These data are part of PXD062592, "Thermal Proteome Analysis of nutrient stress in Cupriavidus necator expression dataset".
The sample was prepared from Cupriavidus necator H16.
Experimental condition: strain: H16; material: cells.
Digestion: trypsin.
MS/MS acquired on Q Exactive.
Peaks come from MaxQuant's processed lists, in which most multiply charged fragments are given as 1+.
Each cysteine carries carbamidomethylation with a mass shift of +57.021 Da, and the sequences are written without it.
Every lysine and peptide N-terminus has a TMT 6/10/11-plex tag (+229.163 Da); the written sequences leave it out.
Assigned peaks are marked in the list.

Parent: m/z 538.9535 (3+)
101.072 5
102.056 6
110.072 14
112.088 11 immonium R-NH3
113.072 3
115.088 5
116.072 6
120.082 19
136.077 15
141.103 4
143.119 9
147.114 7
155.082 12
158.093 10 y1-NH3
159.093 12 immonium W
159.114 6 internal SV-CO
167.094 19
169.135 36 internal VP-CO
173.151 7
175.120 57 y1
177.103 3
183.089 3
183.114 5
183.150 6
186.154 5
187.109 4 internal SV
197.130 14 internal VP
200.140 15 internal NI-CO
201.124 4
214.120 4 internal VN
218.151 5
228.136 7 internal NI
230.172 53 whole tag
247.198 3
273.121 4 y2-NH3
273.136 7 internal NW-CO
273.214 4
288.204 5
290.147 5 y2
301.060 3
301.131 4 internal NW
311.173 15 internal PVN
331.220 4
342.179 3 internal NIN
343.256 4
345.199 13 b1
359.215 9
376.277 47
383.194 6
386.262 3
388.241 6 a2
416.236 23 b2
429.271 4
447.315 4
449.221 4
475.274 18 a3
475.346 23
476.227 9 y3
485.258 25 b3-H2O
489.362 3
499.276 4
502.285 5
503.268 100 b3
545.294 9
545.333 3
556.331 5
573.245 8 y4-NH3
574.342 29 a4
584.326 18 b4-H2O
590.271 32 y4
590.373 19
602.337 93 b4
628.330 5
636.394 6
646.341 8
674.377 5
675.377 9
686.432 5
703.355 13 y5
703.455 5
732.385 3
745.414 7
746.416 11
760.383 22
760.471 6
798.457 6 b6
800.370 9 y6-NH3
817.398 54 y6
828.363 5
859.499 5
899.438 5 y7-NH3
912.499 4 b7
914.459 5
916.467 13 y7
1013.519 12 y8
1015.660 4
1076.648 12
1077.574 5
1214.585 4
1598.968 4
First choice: DASVPVNINWDR
Match confidence: confident, 99%
Other contenders: none in contention
PTMs: only the fixed ones
Molecular formula: C68[13C]4H112N19[15N]O22
Precursor error: +1.4 ppm
Matched intensity: 62%
Backbone bonds with an ion: 11 of 11
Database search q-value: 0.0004
Protein: Electron transfer flavoprotein-ubiquinone oxidoreductase (fixC, Q0KC07)
Residues: 486-497
Measured neutral mass: 1613.839 Da